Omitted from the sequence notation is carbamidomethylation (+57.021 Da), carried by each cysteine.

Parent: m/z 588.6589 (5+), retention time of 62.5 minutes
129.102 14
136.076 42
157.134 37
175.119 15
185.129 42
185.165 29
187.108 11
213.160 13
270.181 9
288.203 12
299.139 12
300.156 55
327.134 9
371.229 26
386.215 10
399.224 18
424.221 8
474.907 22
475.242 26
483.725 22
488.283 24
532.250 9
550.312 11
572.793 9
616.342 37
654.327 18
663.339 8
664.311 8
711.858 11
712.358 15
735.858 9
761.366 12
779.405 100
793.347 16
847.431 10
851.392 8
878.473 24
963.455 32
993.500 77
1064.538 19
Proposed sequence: VCYYYDGDVGNYYYGQGHPMKPHR
Certainty: low, 60%
Explained peaks: 175.119 -> y1, 572.793 -> y10++, 654.327 -> y11++, 735.858 -> y12++, 136.076 -> Y immonium

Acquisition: Sample: Mus musculus. Recorded for this sample: genotype: wild type; health: healthy. The digest was prepared with trypsin. Data were collected with HCD fragmentation on Q Exactive HF-X.